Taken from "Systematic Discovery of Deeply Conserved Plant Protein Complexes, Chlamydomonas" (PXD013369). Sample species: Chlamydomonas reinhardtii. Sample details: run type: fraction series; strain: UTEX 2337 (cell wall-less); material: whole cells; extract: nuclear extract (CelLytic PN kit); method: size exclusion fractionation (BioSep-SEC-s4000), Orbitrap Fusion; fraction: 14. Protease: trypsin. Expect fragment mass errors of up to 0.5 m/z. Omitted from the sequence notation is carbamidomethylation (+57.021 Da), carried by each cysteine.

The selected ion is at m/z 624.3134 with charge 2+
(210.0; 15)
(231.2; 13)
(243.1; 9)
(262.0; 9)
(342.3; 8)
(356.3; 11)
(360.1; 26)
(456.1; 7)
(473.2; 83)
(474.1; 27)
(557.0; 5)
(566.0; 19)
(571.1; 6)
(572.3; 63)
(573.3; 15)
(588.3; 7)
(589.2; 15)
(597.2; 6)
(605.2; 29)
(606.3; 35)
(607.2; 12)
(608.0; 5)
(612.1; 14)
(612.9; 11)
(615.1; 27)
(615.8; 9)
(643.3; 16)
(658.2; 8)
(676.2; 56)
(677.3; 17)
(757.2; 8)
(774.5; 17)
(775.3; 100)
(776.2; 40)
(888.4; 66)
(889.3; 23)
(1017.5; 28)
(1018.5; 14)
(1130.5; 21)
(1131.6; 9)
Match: GDATEMAVIELV
Chance of being right: 99%
PTMs: none | Chemical formula: C53H90N12O20S | Theoretical neutral mass: 1246.6115 Da | Mass error: +0.6 ppm | Share of listed intensity explained: 79% | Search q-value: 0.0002 | Source protein: Large ribosomal subunit protein bL17c (CHLRE_02g108850v5, A8I3M4) | Order not fixed by the main ion series: G1-E5
Peaks accounted for:
(210.0; 15) ?
(231.2; 13) y2+
(243.1; 9) ?
(262.0; 9) ?
(342.3; 8) y3-H2O+
(356.3; 11) ?
(360.1; 26) y3+
(456.1; 7) b5-H2O+
(473.2; 83) y4+
(474.1; 27) b5+
(557.0; 5) ?
(566.0; 19) ?
(571.1; 6) ?
(572.3; 63) y5+
(573.3; 15) y5+ isotope
(588.3; 7) ?
(589.2; 15) ?
(597.2; 6) ?
(605.2; 29) b6+
(606.3; 35) ?
(607.2; 12) ?
(608.0; 5) ?
(612.1; 14) ?
(612.9; 11) ?
(615.1; 27) p-H2O++
(615.8; 9) ?
(643.3; 16) y6+
(658.2; 8) b7-H2O+
(676.2; 56) b7+
(677.3; 17) b7+ isotope
(757.2; 8) b8-H2O+
(774.5; 17) y7+
(775.3; 100) b8+
(776.2; 40) b8+ isotope
(888.4; 66) b9+
(889.3; 23) b9+ isotope
(1017.5; 28) b10+
(1018.5; 14) b10+ isotope
(1130.5; 21) b11+
(1131.6; 9) b11+ isotope